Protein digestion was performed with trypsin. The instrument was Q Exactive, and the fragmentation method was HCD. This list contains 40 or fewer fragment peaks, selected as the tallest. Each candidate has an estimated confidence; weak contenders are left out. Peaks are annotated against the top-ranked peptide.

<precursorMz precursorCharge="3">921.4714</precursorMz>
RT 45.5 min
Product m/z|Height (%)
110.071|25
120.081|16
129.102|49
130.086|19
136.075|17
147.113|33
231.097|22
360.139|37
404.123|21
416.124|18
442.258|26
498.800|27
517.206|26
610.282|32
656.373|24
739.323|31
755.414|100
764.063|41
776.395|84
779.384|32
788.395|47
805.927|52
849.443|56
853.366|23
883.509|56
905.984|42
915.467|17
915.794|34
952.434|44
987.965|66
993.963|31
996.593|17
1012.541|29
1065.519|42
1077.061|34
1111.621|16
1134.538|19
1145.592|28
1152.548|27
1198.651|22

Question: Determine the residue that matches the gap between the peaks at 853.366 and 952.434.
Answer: Taking the difference yields 99.068, in agreement with valine (V), residue mass 99.068.

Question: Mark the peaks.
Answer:
755.414  y7
883.509  y8
442.258  y8²⁺
996.593  y9
498.800  y9²⁺
1111.621  y10
1198.651  y11
656.373  y12²⁺
805.927  y15²⁺
849.443  y16²⁺
905.984  y17²⁺
1012.541  y19²⁺
1077.061  y20²⁺
1145.592  y21²⁺
231.097  b2
360.139  b3
610.282  b5
739.323  b6
853.366  b7
952.434  b8
1065.519  b9
1152.548  b10
1134.538  b10-H2O
915.467  precursor-H2O³⁺
915.794  precursor-NH3³⁺
110.071  immonium H

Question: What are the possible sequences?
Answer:
* TEEIHENVISPSDLSDIKGSVLHSR (prob. 99%)

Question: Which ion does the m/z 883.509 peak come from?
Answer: m/z 883.509 is due to y8, that is, the last 8 residues (KGSVLHSR), charge 1+.

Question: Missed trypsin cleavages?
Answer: The number of missed sites is 1: after K18.

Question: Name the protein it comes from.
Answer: Alpha-2-macroglobulin receptor-associated protein (LRPAP1, P30533), residues 196 to 220.